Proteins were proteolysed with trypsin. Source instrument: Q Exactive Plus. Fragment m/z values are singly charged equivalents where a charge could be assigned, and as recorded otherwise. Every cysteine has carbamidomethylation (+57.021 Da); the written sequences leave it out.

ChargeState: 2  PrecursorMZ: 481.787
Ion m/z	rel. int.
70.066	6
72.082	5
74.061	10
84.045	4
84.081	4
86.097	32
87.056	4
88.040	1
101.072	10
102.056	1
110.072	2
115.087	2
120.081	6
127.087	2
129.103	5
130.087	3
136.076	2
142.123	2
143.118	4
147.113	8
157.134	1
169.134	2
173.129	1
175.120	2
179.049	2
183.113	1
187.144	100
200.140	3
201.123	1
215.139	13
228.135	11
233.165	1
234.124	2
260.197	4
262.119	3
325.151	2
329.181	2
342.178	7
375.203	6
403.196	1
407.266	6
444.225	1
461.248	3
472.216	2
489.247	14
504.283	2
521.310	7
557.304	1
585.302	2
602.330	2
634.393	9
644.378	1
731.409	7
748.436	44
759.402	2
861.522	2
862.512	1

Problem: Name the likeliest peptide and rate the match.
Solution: TLNLNFIK
ID confidence: 0.99

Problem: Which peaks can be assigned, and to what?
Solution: 147.113: y1 +K; 260.197: y2 +I; 407.266: y3 +F; 521.310: y4 +N; 634.393: y5 +L; 748.436: y6 +N; 861.522: y7 +L; 215.139: b2 +TL; 329.181: b3 +N; 129.103: y1-H2O; 130.087: y1-NH3; 504.283: y4-NH3; 731.409: y6-NH3; 74.061: a1; 187.144: a2; 200.140: int LN-CO; 228.135: int LN; 234.124: int NF-CO; 262.119: int NF; 342.178: int NLN; 375.203: int LNF; 489.247: int NLNF; 84.081: K-NH3 immonium; 86.097: L/I immonium; 87.056: N immonium; 120.081: F immonium